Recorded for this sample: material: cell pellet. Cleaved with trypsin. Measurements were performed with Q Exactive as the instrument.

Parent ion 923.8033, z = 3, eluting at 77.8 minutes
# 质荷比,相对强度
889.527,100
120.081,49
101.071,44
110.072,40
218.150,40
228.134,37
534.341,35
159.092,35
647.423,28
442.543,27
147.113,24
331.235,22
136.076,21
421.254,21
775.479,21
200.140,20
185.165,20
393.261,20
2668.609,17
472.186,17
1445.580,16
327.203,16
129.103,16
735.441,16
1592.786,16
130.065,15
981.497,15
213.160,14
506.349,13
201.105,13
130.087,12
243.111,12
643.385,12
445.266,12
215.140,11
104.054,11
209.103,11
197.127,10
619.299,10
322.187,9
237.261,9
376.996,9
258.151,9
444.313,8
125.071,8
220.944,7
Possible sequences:
- LVAHLLQNPMQDGGQWDMFSGLLAK, probability 0.99
Modifications: none | Error: +3.7 ppm | Share of listed intensity explained: 71% | Backbone bonds with an ion: 12 of 24 | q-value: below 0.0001 | Residues the ladder does not order: L1-V2, A3-H4, P9-W16, D17-M18, F19-G21
What each peak is:
147.113  y(1)
218.150  y(2)
331.235  y(3)
444.313  y(4)
735.441  y(7)
981.497  y(9)
213.160  b(2)
421.254  b(4)
534.341  b(5)
647.423  b(6)
775.479  b(7)
889.527  b(8)
445.266  b(8)^2
129.103  y(1)-H2O
130.087  y(1)-NH3
200.140  y(2)-H2O
185.165  a(2)
393.261  a(4)
209.103  int(AH)
243.111  int(QN)
322.187  int(AHL)
472.186  int(PMQD)
101.071  imm(Q)
104.054  imm(M)
110.072  imm(H)
120.081  imm(F)
159.092  imm(W)